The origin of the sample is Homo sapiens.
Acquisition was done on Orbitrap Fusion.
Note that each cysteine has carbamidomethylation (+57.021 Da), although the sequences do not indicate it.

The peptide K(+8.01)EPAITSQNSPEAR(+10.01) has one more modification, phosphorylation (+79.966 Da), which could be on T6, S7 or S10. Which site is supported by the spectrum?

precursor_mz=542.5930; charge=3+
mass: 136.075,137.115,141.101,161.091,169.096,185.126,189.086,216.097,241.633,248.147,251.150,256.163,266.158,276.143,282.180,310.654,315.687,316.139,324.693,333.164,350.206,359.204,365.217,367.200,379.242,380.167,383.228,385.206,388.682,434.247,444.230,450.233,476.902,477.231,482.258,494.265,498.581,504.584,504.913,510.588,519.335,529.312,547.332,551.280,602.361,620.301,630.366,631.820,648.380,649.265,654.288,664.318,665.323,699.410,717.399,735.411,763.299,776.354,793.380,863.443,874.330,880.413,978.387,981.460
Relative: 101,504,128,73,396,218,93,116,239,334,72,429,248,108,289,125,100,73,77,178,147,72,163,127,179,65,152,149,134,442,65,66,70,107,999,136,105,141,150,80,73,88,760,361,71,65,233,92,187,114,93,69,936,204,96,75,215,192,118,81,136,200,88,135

Checked against b7 at 735.411 and y6 at 763.299: S10 fits, no fit for S7. b6 at 648.380, y6 at 763.299 and y8 at 978.387: consistent with S10, not with T6. With the modification at S10, the peptide reads K(+8.01)EPAITSQNS(+79.97)PEAR(+10.01).

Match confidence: almost certain
Fragment matches: int. PA-CO 141.101, int. TS-CO 161.091, int. PA 169.096, y1 185.126, int. TS 189.086, int. SQ 216.097, y4^2+ 241.633, b2-H2O 248.147, y2 256.163, b2 266.158, y5-H3PO4^2+ 276.143, int. PAI 282.180, b6-H2O^2+ 315.687, b6^2+ 324.693, y6-H3PO4^2+ 333.164, b7-H2O^2+ 359.204, y3-H2O 367.200, int. PAIT 383.228, y3 385.206, b4 434.247, y4 482.258, a5 519.335, b5 547.332, y5-H3PO4 551.280, b6-H2O 630.366, y12-H3PO4^2+ 631.820, b6 648.380, y6-H3PO4 665.323, b7-H2O 717.399, b7 735.411, y6 763.299, y7-H3PO4 793.380, y7-NH3 874.330, y8-H3PO4 880.413, y8 978.387, y9-H3PO4 981.460